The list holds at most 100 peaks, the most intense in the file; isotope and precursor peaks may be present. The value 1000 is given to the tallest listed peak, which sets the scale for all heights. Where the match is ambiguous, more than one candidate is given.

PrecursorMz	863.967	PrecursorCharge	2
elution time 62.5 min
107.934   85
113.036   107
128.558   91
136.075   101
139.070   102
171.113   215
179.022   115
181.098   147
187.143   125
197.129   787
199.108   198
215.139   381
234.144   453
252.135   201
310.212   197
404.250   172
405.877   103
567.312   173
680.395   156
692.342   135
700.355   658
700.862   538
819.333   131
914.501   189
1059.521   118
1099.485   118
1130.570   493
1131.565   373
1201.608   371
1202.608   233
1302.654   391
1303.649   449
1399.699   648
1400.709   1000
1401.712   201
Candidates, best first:
1) ITLPTASESFLYGISK 99%
Modified residues: none
Chemical formula: C80H127N17O25
Calculated mass: 1725.9189 Da
Explained intensity: 87%
Backbone bonds with an ion: 10 of 15
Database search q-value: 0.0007
Fragment matches: 136.075 [immonium Y] | 171.113 [internal GI] | 181.098 [internal PT-H2O] | 187.143 [a2+] | 197.129 [b2-H2O+] | 199.108 [internal PT] | 215.139 [b2+] | 234.144 [y2+] | 310.212 [b3-H2O+] | 404.250 [y4+] | 567.312 [y5+] | 680.395 [y6+] | 700.355 [y13++] | 700.862 [y13++ M+1] | 914.501 [y8+] | 1130.570 [y10+] | 1131.565 [y10+ M+1] | 1201.608 [y11+] | 1202.608 [y11+ M+1] | 1302.654 [y12+] | 1303.649 [y12+ M+1] | 1399.699 [y13+] | 1400.709 [y13+ M+1] | 1401.712 [y13+ M+2]

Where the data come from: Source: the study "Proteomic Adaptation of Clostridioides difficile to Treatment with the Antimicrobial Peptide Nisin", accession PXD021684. The sample originates from Clostridioides difficile 630. Conditions of this sample: strain: 630Δerm; genotype: wild type; material: cells; medium: brain heart infusion; treatment: none (control, before nisin); time: 0 min; extract: membrane fraction; method: Q Exactive, top10 DDA. enzyme=trypsin. The experiment used HCD for fragmentation.